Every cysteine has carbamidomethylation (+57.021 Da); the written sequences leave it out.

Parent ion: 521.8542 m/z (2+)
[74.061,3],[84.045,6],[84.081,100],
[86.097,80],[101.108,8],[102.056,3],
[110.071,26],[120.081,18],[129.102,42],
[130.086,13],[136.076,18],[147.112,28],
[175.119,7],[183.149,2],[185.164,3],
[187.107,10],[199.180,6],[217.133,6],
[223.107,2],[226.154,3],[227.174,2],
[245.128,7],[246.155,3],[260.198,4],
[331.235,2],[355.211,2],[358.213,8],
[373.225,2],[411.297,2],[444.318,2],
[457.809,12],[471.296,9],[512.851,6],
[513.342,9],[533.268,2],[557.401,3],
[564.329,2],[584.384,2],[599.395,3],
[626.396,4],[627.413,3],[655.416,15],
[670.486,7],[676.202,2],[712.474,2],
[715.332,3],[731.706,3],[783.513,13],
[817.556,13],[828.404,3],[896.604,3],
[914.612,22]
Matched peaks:
| m/z | ion |
|---|---|
| 147.112 | y1 |
| 260.198 | y2 |
| 331.235 | y3 |
| 444.318 | y4 |
| 557.401 | y5 |
| 670.486 | y6 |
| 817.556 | y7 |
| 914.612 | y8 |
| 457.809 | y8 2+ |
| 226.154 | b2 |
| 373.225 | b3 |
| 599.395 | b5 |
| 712.474 | b6 |
| 783.513 | b7 |
| 896.604 | b8 |
| 129.102 | y1-H2O |
| 130.086 | y1-NH3 |
| 355.211 | b3-H2O |
| 101.108 | a1 |
| 512.851 | p-H2O 2+ |
| 513.342 | p-NH3 2+ |
| 199.180 | internal-LL-CO |
| 217.133 | internal-PF-CO |
| 227.174 | internal-LL |
| 245.128 | internal-PF |
| 358.213 | internal-PFL |
| 411.297 | internal-LLLA |
| 471.296 | internal-PFLL |
| 584.384 | internal-PFLLL |
| 655.416 | internal-PFLLLA |
| 84.081 | immonium K-NH3 |
| 86.097 | immonium L/I |
| 120.081 | immonium F |
Candidate sequences:
* KPFLLLAIK (99%)
PTMs: none; Calculated mass: 1041.6950 Da; Precursor mass error: -1.1 ppm; Explained intensity: 81%; Protein match: N-acetyllactosaminide beta-1,3-N-acetylglucosaminyltransferase 2 (B3GNT2, Q9Z222); Protein positions: 141-149; Order not shown by the fragments: none

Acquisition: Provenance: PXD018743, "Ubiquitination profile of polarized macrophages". The origin of the sample is Mus musculus. Sample conditions: material: macrophages; treatment: vehicle (PBS); extract: K-ε-GG ubiquitin remnant peptide enrichment. Protein cleavage by trypsin. Fragmentation was carried out by HCD, with Q Exactive as the instrument.